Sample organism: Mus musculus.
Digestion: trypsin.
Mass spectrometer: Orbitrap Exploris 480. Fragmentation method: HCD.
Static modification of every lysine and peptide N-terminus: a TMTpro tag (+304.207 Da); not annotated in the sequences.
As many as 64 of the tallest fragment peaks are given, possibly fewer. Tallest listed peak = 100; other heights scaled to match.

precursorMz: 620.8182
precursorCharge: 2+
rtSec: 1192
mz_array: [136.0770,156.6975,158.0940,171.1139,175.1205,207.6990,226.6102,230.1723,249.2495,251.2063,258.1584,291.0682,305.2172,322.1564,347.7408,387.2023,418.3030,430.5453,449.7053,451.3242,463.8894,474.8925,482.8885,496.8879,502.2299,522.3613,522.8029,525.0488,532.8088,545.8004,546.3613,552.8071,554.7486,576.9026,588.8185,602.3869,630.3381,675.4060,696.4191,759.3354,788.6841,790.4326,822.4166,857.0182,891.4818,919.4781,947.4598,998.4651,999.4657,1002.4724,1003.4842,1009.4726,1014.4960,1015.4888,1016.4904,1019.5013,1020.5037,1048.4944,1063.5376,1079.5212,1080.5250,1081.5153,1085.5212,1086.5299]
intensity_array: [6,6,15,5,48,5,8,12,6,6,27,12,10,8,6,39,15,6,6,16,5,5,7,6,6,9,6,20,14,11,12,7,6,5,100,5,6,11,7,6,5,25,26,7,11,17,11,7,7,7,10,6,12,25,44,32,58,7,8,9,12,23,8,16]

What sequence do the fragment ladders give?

A neutral mass of 1239.622 Da follows from the precursor at m/z 620.8182 with charge 2+.

b series, read from the N-terminus, beginning at a proton (1.007):
b1 418.3030: +417.2957 = L/I with the terminal +304.21
b2 546.3613: +128.0583 = Q
b3 675.4060: +129.0447 = E
b4 790.4326: +115.0266 = D
b5 919.4781: +129.0455 = E
MH+ - H2O - last b ion: 303.14 = a gap that fits M(+15.99) + R (order open)

The steps fix LQEDE<gap 303.14>, where a mass stands for residues that they leave open. Leu and Ile weigh the same, so both are written L.

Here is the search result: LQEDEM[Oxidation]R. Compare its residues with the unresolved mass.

The gap of 303.14 is M[Oxidation]R, calculated 303.137.
The peptide's calculated mass is 1239.609 Da.

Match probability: 98%
Identified fragments: 158.09: y1-NH3, 175.12: y1, 258.16: y2-CH4SO, 305.22: tag ion, 322.16: y2, 387.20: y3-CH4SO, 418.30: b1, 502.23: y4-CH4SO, 546.36: b2, 588.82: parent-CH4SO++, 675.41: b3, 759.34: y6-CH4SO, 790.43: b4, 891.48: a5, 919.48: b5, 1048.49: b6-H2O